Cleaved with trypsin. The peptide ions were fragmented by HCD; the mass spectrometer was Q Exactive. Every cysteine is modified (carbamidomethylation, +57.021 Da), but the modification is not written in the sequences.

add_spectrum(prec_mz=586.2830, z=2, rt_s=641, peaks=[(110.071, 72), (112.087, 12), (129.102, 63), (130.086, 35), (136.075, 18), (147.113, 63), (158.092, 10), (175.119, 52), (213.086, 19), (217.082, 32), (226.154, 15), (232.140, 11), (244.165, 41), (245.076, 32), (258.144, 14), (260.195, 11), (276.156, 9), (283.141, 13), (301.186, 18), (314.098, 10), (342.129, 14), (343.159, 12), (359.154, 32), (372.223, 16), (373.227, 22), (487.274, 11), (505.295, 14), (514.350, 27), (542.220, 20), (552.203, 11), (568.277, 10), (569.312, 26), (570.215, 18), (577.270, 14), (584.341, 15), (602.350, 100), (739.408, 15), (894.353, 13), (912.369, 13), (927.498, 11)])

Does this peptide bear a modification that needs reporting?
Nope.

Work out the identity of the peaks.
y1 +K 147.113, y2 +L 260.195, y5 +TGS 505.295, y6 +P 602.350, y7 +H 739.408, b2 +DE 245.076, b5 +STH 570.215, b9 912.369, y1-18 129.102, y1-17 130.086, y6-18 584.341, b3-18 314.098, b5-18 552.203, b9-18 894.353, a2 217.082, a5 542.220, parent-18^2+ 577.270, internal-GSL 258.144, internal-PTGS 343.159, imm(H) 110.071

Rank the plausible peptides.
DESTHPTGSLK [0.99]

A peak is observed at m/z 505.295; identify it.
Ion: y5. m/z: 505.295. Corresponds to the last 5 residues (TGSLK), charge 1+.

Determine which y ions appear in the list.
y1, y2, y5, y6 and y7.

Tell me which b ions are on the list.
b2, b5 and b9.